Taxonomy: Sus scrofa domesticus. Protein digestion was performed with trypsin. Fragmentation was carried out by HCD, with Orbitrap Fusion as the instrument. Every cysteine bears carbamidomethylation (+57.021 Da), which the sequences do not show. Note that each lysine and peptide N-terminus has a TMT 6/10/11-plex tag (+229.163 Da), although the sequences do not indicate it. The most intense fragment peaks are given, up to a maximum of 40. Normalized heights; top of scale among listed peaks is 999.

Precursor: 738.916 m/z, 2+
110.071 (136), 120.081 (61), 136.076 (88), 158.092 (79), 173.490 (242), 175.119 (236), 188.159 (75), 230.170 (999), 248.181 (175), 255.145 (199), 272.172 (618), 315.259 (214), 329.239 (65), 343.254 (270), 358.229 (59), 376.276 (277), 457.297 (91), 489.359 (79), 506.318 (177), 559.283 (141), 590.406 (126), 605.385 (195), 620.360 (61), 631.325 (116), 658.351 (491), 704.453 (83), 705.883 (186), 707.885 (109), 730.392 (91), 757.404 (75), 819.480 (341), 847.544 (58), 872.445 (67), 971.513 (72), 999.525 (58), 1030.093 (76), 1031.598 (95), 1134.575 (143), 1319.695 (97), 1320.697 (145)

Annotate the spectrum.
  175.119 y1 +R
  272.172 y2 +P
  559.283 y5 +GTE
  658.351 y6 +V
  872.445 y8 +VD
  971.513 y9 +V
  1134.575 y10 +Y
  343.254 b1 +I
  506.318 b2 +Y
  605.385 b3 +V
  704.453 b4 +V
  819.480 b5 +D
  158.092 y1-NH3
  255.145 y2-NH3
  315.259 a1
  136.076 immonium Y
  230.170 cleaved tag

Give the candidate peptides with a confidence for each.
IYVVDVGTEPR (99%)

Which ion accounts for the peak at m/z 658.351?
The ion observed at m/z 658.351 is y6. It represents the last 6 residues (VGTEPR), charge 1+.

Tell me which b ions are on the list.
b1, b2, b3, b4 and b5.